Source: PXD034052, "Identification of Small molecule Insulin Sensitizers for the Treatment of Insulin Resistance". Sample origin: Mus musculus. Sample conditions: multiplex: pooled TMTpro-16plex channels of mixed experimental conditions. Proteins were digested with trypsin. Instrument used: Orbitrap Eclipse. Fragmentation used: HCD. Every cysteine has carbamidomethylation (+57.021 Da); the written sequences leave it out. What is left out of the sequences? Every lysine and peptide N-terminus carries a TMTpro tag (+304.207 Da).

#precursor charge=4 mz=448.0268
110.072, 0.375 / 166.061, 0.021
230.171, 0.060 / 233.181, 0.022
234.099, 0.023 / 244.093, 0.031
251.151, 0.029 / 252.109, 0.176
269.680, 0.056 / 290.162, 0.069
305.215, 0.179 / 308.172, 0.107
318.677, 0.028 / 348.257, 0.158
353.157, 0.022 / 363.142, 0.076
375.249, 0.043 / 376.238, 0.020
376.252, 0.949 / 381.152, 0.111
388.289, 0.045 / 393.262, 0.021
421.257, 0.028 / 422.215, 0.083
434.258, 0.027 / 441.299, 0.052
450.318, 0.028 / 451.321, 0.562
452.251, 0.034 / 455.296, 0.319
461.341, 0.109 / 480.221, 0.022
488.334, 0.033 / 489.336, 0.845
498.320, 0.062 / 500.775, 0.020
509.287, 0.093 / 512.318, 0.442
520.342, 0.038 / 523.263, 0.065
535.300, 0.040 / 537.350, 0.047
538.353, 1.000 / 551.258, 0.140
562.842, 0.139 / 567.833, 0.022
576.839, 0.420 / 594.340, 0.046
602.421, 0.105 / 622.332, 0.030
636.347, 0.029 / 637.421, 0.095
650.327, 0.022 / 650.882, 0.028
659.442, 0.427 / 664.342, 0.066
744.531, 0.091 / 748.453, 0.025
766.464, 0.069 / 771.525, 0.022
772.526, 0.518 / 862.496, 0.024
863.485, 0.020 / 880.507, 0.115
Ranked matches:
#1 AILGIHNEVSK (99%)
Molecular formula: C68[13C]14H139N17[15N]4O22
Explained intensity: 87%
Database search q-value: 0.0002
Observed mass: 1788.078 Da
Specificity: one end was not made by the enzyme
Peak identities:
- 451.32: y1
- 538.35: y2
- 269.68: y2++
- 637.42: y3
- 766.46: y4
- 880.51: y5
- 509.29: y6++
- 594.34: y8++
- 650.88: y9++
- 434.26: y9+++
- 376.25: b1
- 489.34: b2
- 602.42: b3
- 659.44: b4
- 772.53: b5
- 455.30: b6++
- 512.32: b7++
- 576.84: b8++
- 520.34: y2-H2O
- 748.45: y4-H2O
- 862.50: y5-H2O
- 863.49: y5-NH3
- 500.78: y6-NH3++
- 567.83: b8-H2O++
- 348.26: a1
- 461.34: a2
- 744.53: a5
- 244.09: internal-NE
- 251.15: internal-IH
- 252.11: internal-HN
- 308.17: internal-GIH
- 363.14: internal-HNE-H2O
- 381.15: internal-HNE
- 421.26: internal-LGIH
- 422.22: internal-GIHN
- 480.22: internal-HNEV
- 110.07: H immonium
- 305.22: tag ion